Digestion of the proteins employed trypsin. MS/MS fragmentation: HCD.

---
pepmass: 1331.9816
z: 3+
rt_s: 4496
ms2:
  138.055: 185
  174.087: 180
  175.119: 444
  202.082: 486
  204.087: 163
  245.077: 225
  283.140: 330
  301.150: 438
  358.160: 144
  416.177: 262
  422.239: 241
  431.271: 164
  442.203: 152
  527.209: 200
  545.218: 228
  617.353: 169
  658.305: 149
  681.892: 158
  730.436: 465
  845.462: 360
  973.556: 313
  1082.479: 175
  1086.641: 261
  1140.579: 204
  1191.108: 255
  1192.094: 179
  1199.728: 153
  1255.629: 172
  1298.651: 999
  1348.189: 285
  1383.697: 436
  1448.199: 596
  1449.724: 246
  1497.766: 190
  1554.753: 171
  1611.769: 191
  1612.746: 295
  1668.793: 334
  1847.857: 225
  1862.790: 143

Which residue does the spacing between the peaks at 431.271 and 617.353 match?
Delta = 186.082; match: tryptophan (W) (residue mass 186.079).

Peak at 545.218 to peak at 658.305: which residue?
Spacing 113.087 -> leucine or isoleucine (L/I), residue mass 113.084.

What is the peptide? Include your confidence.
1) NSVDELNNNVEAVSQTSSSSFQYMYLLKDLWQKR | 99%

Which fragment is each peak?
175.119: y(1) +R | 431.271: y(3) +QK | 617.353: y(4) +W | 730.436: y(5) +L | 845.462: y(6) +D | 973.556: y(7) +K | 1086.641: y(8) +L | 1199.728: y(9) +L | 681.892: y(10)++ +Y | 1140.579: y(18)++ | 1191.108: y(19)++ +T | 1298.651: y(21)++ +SQ | 1348.189: y(22)++ +V | 1383.697: y(23)++ +A | 1448.199: y(24)++ +E | 1497.766: y(25)++ +V | 1554.753: y(26)++ +N | 1668.793: y(28)++ +NN | 202.082: b(2) +NS | 301.150: b(3) +V | 416.177: b(4) +D | 545.218: b(5) +E | 658.305: b(6) +L | 283.140: b(3)-H2O | 527.209: b(5)-H2O | 1082.479: b(10)-NH3 | 174.087: a(2) | 245.077: int. DE | 358.160: int. DEL | 442.203: int. NNNV

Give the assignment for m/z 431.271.
m/z 431.271 is labelled y(3), which refers to the last 3 residues (QKR), charge 1+.

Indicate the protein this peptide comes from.
Fibrinogen beta chain (FGB, P02675), residues 125 to 158.